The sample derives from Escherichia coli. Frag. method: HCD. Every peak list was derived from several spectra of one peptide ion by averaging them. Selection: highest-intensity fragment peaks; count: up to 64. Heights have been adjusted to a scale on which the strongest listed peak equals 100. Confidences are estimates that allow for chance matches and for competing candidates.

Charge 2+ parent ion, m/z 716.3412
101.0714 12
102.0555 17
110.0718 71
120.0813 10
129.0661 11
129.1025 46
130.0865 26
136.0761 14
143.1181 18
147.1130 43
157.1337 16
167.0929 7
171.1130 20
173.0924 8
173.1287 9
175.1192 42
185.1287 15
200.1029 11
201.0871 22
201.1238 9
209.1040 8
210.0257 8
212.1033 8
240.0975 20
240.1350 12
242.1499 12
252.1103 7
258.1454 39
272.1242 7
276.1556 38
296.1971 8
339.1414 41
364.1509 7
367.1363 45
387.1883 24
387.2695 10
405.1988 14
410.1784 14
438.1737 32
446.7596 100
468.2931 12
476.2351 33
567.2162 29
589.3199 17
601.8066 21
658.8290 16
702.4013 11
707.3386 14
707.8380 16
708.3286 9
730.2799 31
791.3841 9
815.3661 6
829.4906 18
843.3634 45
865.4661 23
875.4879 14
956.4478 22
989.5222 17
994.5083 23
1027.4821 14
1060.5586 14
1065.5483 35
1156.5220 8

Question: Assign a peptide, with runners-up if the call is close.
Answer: DGGHAEYLLAEEK
Match probability: 99%

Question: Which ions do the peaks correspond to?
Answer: 102.0555 is imm E, 110.0718 is imm H, 129.1025 is y1-H2O, 130.0865 is y1-NH3, 136.0761 is imm Y, 147.1130 is y1, 157.1337 is int LA-CO, 173.0924 is int AE-CO, 185.1287 is int LA, 201.0871 is int AE, 209.1040 is int HA, 252.1103 is int GGH, 258.1454 is y2-H2O, 276.1556 is y2, 339.1414 is a4, 364.1509 is int AEY, 367.1363 is b4, 387.1883 is y3-H2O, 405.1988 is y3, 410.1784 is a5, 438.1737 is b5, 476.2351 is y4, 567.2162 is b6, 589.3199 is y5, 601.8066 is y10^2, 658.8290 is y12^2, 702.4013 is y6, 707.3386 is parent-H2O^2, 707.8380 is parent-H2O^2 13C, 708.3286 is parent-H2O^2 13C2, 730.2799 is b7, 815.3661 is a8, 843.3634 is b8, 865.4661 is y7, 956.4478 is b9, 994.5083 is y8, 1027.4821 is b10, 1065.5483 is y9, 1156.5220 is b11

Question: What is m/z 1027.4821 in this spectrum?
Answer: Ion b10 is the peak at m/z 1027.4821: the first 10 residues (DGGHAEYLLA), charge 1+.

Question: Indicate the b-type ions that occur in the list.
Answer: b4, b5, b6, b7, b8, b9, b10 and b11.

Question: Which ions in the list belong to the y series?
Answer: y1, y2, y3, y4, y5, y6, y7, y8, y9, y10 and y12.

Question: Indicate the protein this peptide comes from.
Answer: Uncharacterized zinc-type alcohol dehydrogenase-like protein YphC (yphC, P77360), residues 127 to 139.